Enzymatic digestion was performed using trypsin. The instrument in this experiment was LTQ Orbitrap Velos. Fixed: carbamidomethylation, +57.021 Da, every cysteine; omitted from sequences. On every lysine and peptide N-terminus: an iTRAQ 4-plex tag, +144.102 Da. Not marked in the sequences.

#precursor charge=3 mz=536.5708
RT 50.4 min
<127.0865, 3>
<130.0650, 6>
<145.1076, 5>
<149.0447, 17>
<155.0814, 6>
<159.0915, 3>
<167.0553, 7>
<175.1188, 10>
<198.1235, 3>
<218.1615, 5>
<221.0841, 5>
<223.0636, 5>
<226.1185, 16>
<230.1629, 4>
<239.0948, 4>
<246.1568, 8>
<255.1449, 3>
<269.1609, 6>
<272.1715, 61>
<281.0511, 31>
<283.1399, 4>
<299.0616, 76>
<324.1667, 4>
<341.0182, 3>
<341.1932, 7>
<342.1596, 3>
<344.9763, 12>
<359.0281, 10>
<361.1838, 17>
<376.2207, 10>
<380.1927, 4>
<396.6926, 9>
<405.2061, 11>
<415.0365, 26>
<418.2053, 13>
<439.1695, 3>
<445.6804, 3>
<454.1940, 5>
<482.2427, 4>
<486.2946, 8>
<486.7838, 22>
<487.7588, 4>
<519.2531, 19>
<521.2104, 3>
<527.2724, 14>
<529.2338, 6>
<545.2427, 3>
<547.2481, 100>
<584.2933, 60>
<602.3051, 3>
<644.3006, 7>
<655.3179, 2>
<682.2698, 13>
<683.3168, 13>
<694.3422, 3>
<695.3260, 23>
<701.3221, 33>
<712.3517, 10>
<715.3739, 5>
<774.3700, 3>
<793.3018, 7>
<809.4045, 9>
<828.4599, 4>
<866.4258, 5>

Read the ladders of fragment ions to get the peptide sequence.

The neutral mass is 1606.691 Da for the 3+ precursor at m/z 536.5708.

The y series is read from the C-terminus and starts from water plus a proton (19.018):
y1 175.1188: +156.1010 = R
y2 272.1715: +97.0527 = P
y3 439.1695: +166.9980 = S(+79.97)
y5 682.2698: +243.1003 = tentatively D + Q, or E + N, or G + W, order unknown
The gap from the last y ion to the whole peptide (MH+) is 925.43, which corresponds to a stretch of undetermined residues

b ladder from the N-terminus, baseline proton = 1.007:
b1 246.1568: +245.1495 = T with the terminal +144.10
b2 361.1838: +115.0270 = D
b3 418.2053: +57.0215 = G
b4 547.2481: +129.0428 = E
b5 644.3006: +97.0525 = P
b6 701.3221: +57.0215 = G

b 701.3221 plus y 682.2698 differs from the neutral mass plus two protons by 225.11 = tentatively P + Q, order unknown

Combined: TDGEPG<gap 225.11><gap 243.1003>S[Phospho]PR. These steps give only the mass of each gap.

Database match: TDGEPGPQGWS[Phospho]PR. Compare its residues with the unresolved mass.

- PQ: calculated 225.111, observed 225.11
- GW: calculated 243.101, observed 243.1003
The peptide's calculated mass is 1606.690 Da.

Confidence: 99%
Annotated peaks: 547.25 is b4, 272.17 is y2, 584.29 is y5-H3PO4, 701.32 is b6, 519.25 is a4, 361.18 is b2, 226.12 is PQ internal, 527.27 is y4-H3PO4, 683.32 is b6-H2O, 418.21 is b3, 682.27 is y5, 405.21 is y7-H3PO4 2+, 712.35 is y6-H3PO4, 175.12 is y1, 809.40 is y7-H3PO4, 246.16 is b1, 644.30 is b5, 341.19 is y3-H3PO4, 793.30 is y6-NH3, 529.23 is b4-H2O, 155.08 is PG internal, 866.43 is y8-H3PO4, 218.16 is a1, 454.19 is y7 2+, 145.11 is intact tag, 482.24 is y9-H3PO4 2+, 283.14 is GPQ internal, 380.19 is PGPQ internal, 439.17 is y3, 159.09 is immonium W, 255.14 is y2-NH3, 127.09 is PG-CO internal, 198.12 is PQ-CO internal, 445.68 is y7-NH3 2+